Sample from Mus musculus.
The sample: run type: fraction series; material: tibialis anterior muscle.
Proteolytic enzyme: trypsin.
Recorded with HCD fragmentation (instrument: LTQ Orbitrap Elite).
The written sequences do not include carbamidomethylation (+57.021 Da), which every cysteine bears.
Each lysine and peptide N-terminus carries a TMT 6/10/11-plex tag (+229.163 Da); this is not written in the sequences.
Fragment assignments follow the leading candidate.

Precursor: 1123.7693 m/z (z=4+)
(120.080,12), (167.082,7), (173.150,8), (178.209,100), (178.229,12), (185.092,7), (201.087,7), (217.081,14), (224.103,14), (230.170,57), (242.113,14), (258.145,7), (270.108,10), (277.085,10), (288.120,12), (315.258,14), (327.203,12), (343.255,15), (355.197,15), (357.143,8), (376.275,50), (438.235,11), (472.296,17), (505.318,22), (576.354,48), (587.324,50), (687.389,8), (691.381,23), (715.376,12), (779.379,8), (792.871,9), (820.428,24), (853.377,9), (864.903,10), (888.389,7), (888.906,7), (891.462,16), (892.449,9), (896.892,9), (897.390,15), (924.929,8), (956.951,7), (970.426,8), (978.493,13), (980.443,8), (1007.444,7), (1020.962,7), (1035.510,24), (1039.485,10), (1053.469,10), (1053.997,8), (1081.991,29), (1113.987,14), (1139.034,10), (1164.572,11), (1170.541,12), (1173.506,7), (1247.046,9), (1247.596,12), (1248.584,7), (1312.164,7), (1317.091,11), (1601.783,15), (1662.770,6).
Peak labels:
| m/z | ion |
|---|---|
| 376.275 | y1 |
| 505.318 | y2 |
| 576.354 | y3 |
| 691.381 | y4 |
| 820.428 | y5 |
| 891.462 | y6 |
| 978.493 | y7 |
| 1035.510 | y8 |
| 1164.572 | y9 |
| 343.255 | b1 |
| 472.296 | b2 |
| 587.324 | b3 |
| 715.376 | b4 |
| 853.377 | b12++ |
| 896.892 | b13++ |
| 970.426 | b14++ |
| 1020.962 | b15++ |
| 1113.987 | b17++ |
| 1170.541 | b18++ |
| 1247.596 | y10-CH4SO |
| 1601.783 | y14-CH4SO |
| 924.929 | y16-NH3++ |
| 888.389 | b13-NH3++ |
| 315.258 | a1 |
| 687.389 | a4 |
| 167.082 | int. PS-H2O |
| 185.092 | int. PS |
| 201.087 | int. EA |
| 217.081 | int. SE |
| 224.103 | int. PSG-H2O |
| 242.113 | int. PSG |
| 258.145 | int. GLS |
| 270.108 | int. TEG-H2O |
| 277.085 | int. M(ox)E |
| 288.120 | int. TEG |
| 355.197 | int. LPSG |
| 120.080 | F immonium |
| 230.170 | tag ion |
| 897.390 | b13++ isotope |
Possible sequences:
* LEDQM(ox)QEDREEGSFTEGLSEASLPSGLM(ox)EGSAEDAEK, probability 99%
Modified residues: oxidation on M5 and oxidation on M28
Monoisotopic mass: 4491.0471 Da
Intensity explained: 66%
Cleavages seen: 19 of 36
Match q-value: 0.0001
Protein match: Caveolae-associated protein 2 (Cavin2, Q63918)
Location: 315-351